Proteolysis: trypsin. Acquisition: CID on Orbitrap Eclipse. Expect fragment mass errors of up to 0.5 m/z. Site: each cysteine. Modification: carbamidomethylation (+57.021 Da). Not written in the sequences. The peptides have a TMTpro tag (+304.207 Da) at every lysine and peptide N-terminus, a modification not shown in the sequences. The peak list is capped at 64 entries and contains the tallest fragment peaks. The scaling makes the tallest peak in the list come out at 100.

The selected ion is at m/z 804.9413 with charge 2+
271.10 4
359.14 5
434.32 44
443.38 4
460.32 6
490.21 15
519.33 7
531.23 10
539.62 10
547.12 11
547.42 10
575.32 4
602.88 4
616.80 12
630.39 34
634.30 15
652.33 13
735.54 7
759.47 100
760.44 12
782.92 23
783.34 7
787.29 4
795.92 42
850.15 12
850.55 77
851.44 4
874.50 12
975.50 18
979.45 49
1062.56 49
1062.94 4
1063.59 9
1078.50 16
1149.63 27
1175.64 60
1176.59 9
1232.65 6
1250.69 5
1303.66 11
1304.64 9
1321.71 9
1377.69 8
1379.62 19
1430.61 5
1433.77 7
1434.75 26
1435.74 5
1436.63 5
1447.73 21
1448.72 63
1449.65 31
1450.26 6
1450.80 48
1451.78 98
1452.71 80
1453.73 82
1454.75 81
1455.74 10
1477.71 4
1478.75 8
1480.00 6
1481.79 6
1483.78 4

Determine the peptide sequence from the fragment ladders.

The neutral mass calculated from the precursor m/z 804.9413 and charge 2+ is 1607.868 Da.

y series | from C-terminus | start H2O + H+ (19.018):
y(n) 359.14: +340.12 = a gap of unknown composition
y(n) 460.32: +101.18 = T
y(n) 531.23: +70.91 = A
y(n) 630.39: +99.16 = V
y(n) 759.47: +129.08 = E
y(n) 874.50: +115.03 = D
y(n) 975.50: +101.00 = T
y(n) 1062.56: +87.06 = S
y(n) 1175.64: +113.08 = L/I
Last y ion to whole peptide (MH+): 433.24 = E with the terminal +304.21

Beginning at a proton (1.007), read the b ions from the N-terminus:
b1 434.32: +433.31 = E with the terminal +304.21
b2 547.42: +113.10 = L/I
b3 634.30: +86.88 = S
b4 735.54: +101.24 = T
b5 850.55: +115.01 = D
b6 979.45: +128.90 = E
b7 1078.50: +99.05 = V
b8 1149.63: +71.13 = A
b9 1250.69: +101.06 = T
b10 1321.71: +71.02 = A
b11 1434.75: +113.04 = L/I
(MH+ - H2O) less the final b ion: 156.11 = R

Peptide: EISTDEVATAIR | calculated mass: 1607.869 Da. The masses do not tell L from I, so that choice is not read from the ladders.

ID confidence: secure
Annotation: 271.10 y2-NH3, 359.14 y3, 434.32 b1, 443.38 y4-NH3, 460.32 y4, 519.33 a2, 531.23 y5, 547.42 b2, 630.39 y6, 634.30 b3, 735.54 b4, 759.47 y7, 760.44 y7 iso1, 795.92 precursor-H2O^2, 850.55 b5, 851.44 b5 iso1, 874.50 y8, 975.50 y9, 979.45 b6, 1062.56 y10, 1078.50 b7, 1149.63 b8, 1175.64 y11, 1176.59 y11 iso1, 1232.65 b9-H2O, 1250.69 b9, 1303.66 b10-H2O, 1304.64 b10-H2O iso1, 1321.71 b10, 1434.75 b11, 1435.74 b11 iso1